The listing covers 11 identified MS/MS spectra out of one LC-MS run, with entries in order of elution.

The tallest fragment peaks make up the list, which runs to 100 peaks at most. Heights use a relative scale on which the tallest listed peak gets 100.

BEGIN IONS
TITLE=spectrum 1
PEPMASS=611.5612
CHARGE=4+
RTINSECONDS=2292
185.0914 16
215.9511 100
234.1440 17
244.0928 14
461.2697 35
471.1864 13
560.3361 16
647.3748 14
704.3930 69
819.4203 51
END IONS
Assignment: QTGNSPVHKGVYLNEDGSVNLSK
Probability: 90%
Fragment matches: 185.0914 int SP, 234.1440 y2, 244.0928 int NE, 461.2697 y4, 471.1864 b5-17, 560.3361 y5, 647.3748 y6, 704.3930 y7, 819.4203 y8

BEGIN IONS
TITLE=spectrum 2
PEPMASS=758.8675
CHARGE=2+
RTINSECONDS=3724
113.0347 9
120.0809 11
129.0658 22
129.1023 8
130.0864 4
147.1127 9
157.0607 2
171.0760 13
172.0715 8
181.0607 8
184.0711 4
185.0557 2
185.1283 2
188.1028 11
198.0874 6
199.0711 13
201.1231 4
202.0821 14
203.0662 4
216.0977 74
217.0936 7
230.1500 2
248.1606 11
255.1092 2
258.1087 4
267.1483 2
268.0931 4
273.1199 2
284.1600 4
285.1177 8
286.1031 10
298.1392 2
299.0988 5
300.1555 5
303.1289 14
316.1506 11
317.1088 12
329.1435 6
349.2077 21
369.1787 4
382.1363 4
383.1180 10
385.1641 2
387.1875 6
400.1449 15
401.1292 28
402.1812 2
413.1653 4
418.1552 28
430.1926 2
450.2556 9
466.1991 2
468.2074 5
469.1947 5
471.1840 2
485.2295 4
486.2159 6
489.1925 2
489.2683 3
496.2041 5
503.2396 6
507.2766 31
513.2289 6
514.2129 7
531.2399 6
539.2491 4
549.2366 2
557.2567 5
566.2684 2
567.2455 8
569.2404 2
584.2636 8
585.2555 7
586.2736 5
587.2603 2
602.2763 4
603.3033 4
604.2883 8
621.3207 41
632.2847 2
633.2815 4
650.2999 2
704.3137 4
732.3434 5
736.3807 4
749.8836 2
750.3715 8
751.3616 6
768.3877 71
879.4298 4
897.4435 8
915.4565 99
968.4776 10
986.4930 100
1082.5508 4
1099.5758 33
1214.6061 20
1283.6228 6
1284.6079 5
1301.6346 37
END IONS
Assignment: TNSDLAFFNGTTTK
Probability: 99%
Fragment matches: 120.0809 imm(F), 129.1023 y1-18, 130.0864 y1-17, 147.1127 y1, 172.0715 int NG, 184.0711 int NS-18, 185.0557 int SD-18, 185.1283 int LA, 188.1028 a2, 198.0874 b2-18, 199.0711 b2-17, 202.0821 int NS, 203.0662 int SD, 216.0977 b2, 230.1500 y2-18, 248.1606 y2, 255.1092 int NGT-18, 273.1199 int NGT, 285.1177 b3-18, 286.1031 b3-17, 298.1392 int SDL-18, 299.0988 int NSD-18, 300.1555 int DLA, 303.1289 b3, 316.1506 int SDL, 317.1088 int NSD, 349.2077 y3, 387.1875 int SDLA, 400.1449 b4-18, 401.1292 b4-17, 418.1552 b4, 430.1926 int NSDL, 450.2556 y4, 489.2683 y5-18, 507.2766 y5, 513.2289 b5-18, 514.2129 b5-17, 531.2399 b5, 584.2636 b6-18, 585.2555 b6-17, 602.2763 b6, 603.3033 y6-18, 604.2883 y6-17, 621.3207 y6, 750.3715 y7-18, 751.3616 y7-17, 768.3877 y7, 897.4435 y8-18, 915.4565 y8, 968.4776 y9-18, 986.4930 y9, 1082.5508 y10-17, 1099.5758 y10, 1214.6061 y11, 1283.6228 y12-18, 1284.6079 y12-17, 1301.6346 y12

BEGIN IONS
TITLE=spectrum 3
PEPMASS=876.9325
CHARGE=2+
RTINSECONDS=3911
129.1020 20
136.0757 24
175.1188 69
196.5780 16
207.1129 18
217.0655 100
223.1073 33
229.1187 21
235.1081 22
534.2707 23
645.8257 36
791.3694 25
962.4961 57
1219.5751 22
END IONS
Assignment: AYLDRGDLSVEVMER
Probability: 90%
Fragment matches: 136.0757 imm(Y), 175.1188 y1, 207.1129 a2, 229.1187 int LD, 235.1081 b2, 534.2707 y4, 645.8257 y11^2, 791.3694 b7, 962.4961 y8

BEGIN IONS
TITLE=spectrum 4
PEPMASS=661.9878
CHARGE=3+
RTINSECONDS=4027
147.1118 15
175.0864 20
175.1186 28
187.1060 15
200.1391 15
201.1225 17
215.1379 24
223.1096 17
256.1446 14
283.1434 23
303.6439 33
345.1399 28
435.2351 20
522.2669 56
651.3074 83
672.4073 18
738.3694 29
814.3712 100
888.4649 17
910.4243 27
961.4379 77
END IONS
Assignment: KYYPETQIFYESPYR
Probability: 99%
Fragment matches: 175.1186 y1, 435.2351 y3, 522.2669 y4, 651.3074 y5, 814.3712 y6, 910.4243 b7, 961.4379 y7

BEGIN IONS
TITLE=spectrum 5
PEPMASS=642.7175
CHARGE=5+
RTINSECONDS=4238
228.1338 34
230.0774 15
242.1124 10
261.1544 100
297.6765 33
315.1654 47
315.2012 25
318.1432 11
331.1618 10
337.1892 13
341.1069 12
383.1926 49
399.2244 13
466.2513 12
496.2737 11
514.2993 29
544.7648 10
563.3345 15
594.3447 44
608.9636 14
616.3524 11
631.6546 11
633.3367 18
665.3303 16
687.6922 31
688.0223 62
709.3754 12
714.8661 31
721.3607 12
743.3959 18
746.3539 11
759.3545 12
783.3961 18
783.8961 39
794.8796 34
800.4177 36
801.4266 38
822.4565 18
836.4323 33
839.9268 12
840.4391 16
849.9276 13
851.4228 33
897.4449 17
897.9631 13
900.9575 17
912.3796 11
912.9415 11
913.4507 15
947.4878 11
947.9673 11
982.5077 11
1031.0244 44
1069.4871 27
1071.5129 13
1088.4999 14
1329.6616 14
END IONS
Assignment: SQVFSTAADNQPAVDIHVLQGERPMAADNK
Probability: 90%
Fragment matches: 261.1544 y2, 315.1654 b3, 331.1618 int STAA, 383.1926 int PAVD, 399.2244 int AVDI, 496.2737 int PAVDI, 544.7648 y10^2, 631.6546 y17^3, 633.3367 int PAVDIH, 665.3303 y12^2, 687.6922 y19^3, 688.0223 y19^3 isotope, 714.8661 y13^2, 721.3607 b7, 746.3539 y7, 783.3961 y14^2, 839.9268 y15^2, 897.4449 y16^2, 982.5077 y18^2, 1031.0244 y19^2, 1088.4999 y10, 1329.6616 y12

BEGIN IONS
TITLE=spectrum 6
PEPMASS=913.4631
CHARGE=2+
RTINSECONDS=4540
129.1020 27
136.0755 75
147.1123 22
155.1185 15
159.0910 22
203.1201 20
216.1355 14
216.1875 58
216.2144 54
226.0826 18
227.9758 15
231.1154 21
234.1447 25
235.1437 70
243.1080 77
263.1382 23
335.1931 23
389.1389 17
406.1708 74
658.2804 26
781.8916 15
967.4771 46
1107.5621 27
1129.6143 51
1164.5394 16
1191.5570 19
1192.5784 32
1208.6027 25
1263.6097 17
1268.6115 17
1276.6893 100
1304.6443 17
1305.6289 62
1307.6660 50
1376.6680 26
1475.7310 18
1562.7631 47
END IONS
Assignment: NQYIVTPDNGTLSYIK
Probability: 90%
Fragment matches: 129.1020 y1-18, 136.0755 imm(Y), 147.1123 y1, 226.0826 b2-17, 243.1080 b2, 406.1708 b3, 1107.5621 y10, 1208.6027 y11

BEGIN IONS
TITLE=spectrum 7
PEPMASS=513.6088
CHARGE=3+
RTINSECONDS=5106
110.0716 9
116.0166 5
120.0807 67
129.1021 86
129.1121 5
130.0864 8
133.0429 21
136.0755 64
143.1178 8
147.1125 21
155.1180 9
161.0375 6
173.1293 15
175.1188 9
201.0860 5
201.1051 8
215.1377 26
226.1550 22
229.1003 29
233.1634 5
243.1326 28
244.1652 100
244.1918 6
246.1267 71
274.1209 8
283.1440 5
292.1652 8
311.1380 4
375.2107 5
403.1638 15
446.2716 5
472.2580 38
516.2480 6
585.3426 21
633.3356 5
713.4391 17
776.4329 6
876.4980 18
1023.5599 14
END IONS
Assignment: C(+57.02)LELFYKLPMPK
Probability: 99%
Fragment matches: 120.0807 imm(F), 129.1021 y1-18, 130.0864 y1-17, 133.0429 a1, 136.0755 imm(Y), 147.1125 y1, 201.1051 int PM-28, 215.1377 int LE-28, 226.1550 y2-18, 229.1003 int PM, 243.1326 int LE, 244.1652 y2, 246.1267 a2, 274.1209 b2, 283.1440 int FY-28, 292.1652 int YK, 311.1380 int FY, 403.1638 b3, 472.2580 y4, 516.2480 b4, 585.3426 y5, 713.4391 y6, 876.4980 y7, 1023.5599 y8

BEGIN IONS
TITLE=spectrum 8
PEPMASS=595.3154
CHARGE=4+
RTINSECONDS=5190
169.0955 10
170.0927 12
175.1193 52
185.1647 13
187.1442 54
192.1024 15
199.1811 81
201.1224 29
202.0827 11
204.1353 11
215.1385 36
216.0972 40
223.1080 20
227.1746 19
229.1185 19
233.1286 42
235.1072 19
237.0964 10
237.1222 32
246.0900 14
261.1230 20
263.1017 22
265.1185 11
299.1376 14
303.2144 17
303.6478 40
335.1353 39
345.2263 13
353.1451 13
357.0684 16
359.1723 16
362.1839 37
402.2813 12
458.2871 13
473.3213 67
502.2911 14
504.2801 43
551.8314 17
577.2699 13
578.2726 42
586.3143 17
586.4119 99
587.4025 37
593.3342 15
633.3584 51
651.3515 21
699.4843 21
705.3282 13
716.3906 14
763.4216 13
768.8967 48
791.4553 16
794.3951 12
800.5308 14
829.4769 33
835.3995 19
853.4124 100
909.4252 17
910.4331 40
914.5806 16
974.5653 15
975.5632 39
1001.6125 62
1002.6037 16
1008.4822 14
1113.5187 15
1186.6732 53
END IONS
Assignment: KIFDFSDPYYTSNTLLAVRK
Probability: 99%
Fragment matches: 303.2144 y2, 402.2813 y3, 473.3213 y4, 504.2801 b4, 551.8314 y10^2, 586.4119 y5, 633.3584 y11^2, 651.3515 b5, 699.4843 y6, 763.4216 y13^2, 800.5308 y7, 835.3995 b7-18, 853.4124 b7, 914.5806 y8, 1001.6125 y9, 1113.5187 b9

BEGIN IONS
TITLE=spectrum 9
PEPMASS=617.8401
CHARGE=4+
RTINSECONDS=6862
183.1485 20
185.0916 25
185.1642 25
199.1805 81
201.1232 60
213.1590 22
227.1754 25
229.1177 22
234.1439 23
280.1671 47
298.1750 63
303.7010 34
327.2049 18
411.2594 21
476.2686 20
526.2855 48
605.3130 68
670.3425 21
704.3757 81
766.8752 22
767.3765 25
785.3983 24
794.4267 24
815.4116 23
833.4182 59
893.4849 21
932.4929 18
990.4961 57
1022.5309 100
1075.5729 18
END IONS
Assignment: ILPSIIDPTKTDLEVEVEELSK
Probability: 90%
Fragment matches: 199.1805 a2, 227.1754 b2, 234.1439 y2, 280.1671 int LPS-18, 298.1750 int LPS, 411.2594 b4, 476.2686 y4, 526.2855 int PSIID, 605.3130 y5, 704.3757 y6, 815.4116 y7-18, 833.4182 y7, 932.4929 y8

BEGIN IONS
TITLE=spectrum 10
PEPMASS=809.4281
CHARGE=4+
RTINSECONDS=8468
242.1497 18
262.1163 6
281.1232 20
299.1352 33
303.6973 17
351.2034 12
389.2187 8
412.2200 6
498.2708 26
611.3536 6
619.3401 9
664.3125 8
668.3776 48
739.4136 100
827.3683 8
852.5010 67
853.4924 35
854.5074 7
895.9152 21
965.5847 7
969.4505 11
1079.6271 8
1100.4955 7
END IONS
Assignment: QLFNSTTANYNVKLETFPSNLIAGLFGFK
Probability: 90%
Fragment matches: 242.1497 b2, 281.1232 int PSN-18, 299.1352 int PSN, 351.2034 y3, 389.2187 b3, 412.2200 int PSNL, 498.2708 y4, 611.3536 y5, 668.3776 y6, 739.4136 y7, 852.5010 y8, 965.5847 y9, 1079.6271 y10

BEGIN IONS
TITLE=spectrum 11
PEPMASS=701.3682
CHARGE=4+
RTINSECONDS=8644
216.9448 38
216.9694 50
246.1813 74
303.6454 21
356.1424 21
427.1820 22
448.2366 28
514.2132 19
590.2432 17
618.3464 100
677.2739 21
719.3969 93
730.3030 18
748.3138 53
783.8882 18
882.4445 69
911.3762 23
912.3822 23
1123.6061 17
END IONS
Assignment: SPEEAYAYLTALKEIIQYTGISDVK
Probability: 90%
Fragment matches: 246.1813 y2, 356.1424 int PEE, 427.1820 int PEEA, 448.2366 y4, 514.2132 b5, 590.2432 int PEEAY, 618.3464 y6, 677.2739 b6, 719.3969 y7, 730.3030 b7-18, 748.3138 b7, 783.8882 b14^2, 882.4445 y8, 911.3762 b8, 912.3822 b8 isotope, 1123.6061 y10

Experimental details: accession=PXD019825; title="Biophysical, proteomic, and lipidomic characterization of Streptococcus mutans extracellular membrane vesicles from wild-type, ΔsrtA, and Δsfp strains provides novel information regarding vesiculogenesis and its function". Source organism: Streptococcus mutans serotype C. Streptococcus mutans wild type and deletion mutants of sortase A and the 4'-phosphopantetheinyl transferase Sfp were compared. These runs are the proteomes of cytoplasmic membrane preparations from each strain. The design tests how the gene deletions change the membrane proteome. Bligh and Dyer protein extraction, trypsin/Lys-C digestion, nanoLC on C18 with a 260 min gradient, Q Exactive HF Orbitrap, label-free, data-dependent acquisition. Conditions of this sample: material: cytoplasmic membrane; medium: Terleckyj defined medium; genotype: srtA deletion. Proteolysis: trypsin. Acquired on Q Exactive HF.